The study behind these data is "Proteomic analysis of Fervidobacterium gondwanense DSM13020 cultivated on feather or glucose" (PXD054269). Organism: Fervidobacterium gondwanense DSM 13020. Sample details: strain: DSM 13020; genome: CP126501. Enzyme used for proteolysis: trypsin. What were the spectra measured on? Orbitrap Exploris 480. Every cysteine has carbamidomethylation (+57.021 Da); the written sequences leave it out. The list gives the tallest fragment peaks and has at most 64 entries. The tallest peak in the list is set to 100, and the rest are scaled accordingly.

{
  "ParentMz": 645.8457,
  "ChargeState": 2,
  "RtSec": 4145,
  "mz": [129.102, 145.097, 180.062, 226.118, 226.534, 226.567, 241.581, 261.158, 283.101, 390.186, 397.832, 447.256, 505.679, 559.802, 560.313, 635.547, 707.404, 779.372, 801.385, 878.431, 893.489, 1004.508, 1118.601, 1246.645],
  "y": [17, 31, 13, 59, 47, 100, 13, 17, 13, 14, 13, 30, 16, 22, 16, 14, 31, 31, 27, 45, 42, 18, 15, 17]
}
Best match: ATPQWFISVNK [99%]
Elemental formula: C61H91N15O16; Monoisotopic mass: 1289.6768 Da; Matched intensity: 31%; Bonds covered: 5 of 10; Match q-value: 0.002; From protein: Isoleucine--tRNA ligase (ileS, A0A1M7TER0); Residues: 401-411; Protein's organism: Fervidobacterium gondwanense; Stretches of unproven order: A1-T2, P3-Q4, F6-I7, S8-V9, N10-K11
Annotated peaks: y1-H2O at 129.102, a2 at 145.097, y2 at 261.158, y4 at 447.256, y9++ at 559.802, y6 at 707.404, y7 at 893.489, y9 at 1118.601